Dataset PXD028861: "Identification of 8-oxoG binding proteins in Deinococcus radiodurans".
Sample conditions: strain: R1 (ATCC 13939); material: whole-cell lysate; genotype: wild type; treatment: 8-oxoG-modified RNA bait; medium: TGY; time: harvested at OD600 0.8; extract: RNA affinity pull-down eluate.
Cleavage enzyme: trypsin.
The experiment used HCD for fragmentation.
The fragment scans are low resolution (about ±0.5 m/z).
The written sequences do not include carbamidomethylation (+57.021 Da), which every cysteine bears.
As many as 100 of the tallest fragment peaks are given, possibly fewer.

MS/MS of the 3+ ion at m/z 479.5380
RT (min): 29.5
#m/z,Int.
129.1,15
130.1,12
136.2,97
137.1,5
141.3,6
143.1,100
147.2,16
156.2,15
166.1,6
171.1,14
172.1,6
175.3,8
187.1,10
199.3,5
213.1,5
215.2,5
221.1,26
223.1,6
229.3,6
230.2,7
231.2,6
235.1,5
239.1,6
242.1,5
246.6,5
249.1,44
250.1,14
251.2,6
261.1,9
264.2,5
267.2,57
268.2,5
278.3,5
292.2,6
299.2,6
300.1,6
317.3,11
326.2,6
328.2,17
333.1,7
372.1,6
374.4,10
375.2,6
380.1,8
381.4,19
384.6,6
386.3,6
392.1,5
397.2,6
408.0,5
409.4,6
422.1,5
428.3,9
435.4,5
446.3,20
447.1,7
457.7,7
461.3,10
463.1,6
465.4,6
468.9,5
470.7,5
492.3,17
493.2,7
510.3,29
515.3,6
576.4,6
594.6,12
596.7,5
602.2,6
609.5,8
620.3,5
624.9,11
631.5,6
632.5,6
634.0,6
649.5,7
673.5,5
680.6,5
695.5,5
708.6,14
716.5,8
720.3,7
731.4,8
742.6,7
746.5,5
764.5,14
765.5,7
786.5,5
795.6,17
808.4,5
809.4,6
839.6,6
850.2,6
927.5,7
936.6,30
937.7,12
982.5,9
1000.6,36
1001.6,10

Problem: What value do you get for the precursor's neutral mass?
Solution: 1435.592 Da, the result of (m/z minus 1.00728) times 3.

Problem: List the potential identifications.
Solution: GLEHPDDYESM(ox)K
Certainty: very strong

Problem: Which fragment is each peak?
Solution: 147.2 = y_1, 381.4 = y_3, 510.3 = y_4, 673.5 = y_5, 1000.6 = y_8, 380.1 = y_9^3, 171.1 = b_2, 649.5 = b_6, 764.5 = b_7, 927.5 = b_8, 129.1 = y_1-H2O, 624.9 = y_10-H2O^2, 143.1 = a_2, 136.2 = imm. Y, 765.5 = b_7 iso1, 1001.6 = y_8 iso1

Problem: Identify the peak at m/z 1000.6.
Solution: It is y_8 at m/z 1000.6: the last 8 residues (PDDYESMK), charge 1+.

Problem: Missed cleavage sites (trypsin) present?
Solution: There are none.

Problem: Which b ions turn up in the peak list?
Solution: b2, b6, b7 and b8.

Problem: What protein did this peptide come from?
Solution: UvrABC system protein C (uvrC, Q9RUN0), residues 424 to 435.